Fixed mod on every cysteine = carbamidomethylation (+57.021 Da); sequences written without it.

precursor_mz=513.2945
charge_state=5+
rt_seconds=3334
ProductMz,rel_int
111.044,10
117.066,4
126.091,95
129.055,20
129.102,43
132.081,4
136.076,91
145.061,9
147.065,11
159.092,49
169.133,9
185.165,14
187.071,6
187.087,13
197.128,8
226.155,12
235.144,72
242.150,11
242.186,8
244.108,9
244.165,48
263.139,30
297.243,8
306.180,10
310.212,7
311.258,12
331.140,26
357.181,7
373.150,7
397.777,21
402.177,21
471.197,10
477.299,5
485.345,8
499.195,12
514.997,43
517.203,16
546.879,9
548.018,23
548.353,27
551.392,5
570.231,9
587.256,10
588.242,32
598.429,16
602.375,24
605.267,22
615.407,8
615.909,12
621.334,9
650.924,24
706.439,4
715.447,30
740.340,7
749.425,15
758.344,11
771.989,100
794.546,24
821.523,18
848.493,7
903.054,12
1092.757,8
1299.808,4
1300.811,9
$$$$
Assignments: y_2 +PK at 244.165, y_4 +LK at 485.345, y_5 +I at 598.429, y_7 +PV at 794.546, y_7++ at 397.777, y_10 +GLK at 1092.757, y_10++ at 546.879, y_11++ +H at 615.407, y_12++ +A at 650.924, y_13++ +E at 715.447, y_13+++ at 477.299, y_14++ +L at 771.989, y_14+++ at 514.997, y_15++ +V at 821.523, y_15+++ at 548.018, y_16++ +Y at 903.054, y_16+++ at 602.375, b_2 +SG at 145.061, b_3 +W at 331.140, b_4 +A at 402.177, b_5 +D at 517.203, b_6 +A at 588.242, b_7 +K[Acetyl] at 758.344, y_1-H2O at 129.102, y_2-H2O at 226.155, y_13-H2O++ at 706.439, b_5-H2O at 499.195, b_6-H2O at 570.231, b_7-H2O at 740.340, a_2 at 117.066, PV-CO internal at 169.133, AD internal at 187.071, PV internal at 197.128, YV-CO internal at 235.144, AK[Acetyl] internal at 242.150, LK internal at 242.186, GW internal at 244.108, YV internal at 263.139, PVI internal at 310.212, WAD internal at 373.150, PVILK internal at 551.392, imm(K(ac)-NH3) at 126.091, imm(Y) at 136.076, imm(W) at 159.092, y_15+++ M+1 at 548.353
Interpretation: SGWADAK[Acetyl]YVLEAHGLKPVILKPK, probability 98%
Explained intensity: 84%
Protein match: Histidine ammonia-lyase (HAL, P42357)
Protein positions: 278-300
Taxon: Homo sapiens

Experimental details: The sample originates from Homo sapiens. Proteins were cut into peptides with trypsin. Fragmentation technique: HCD.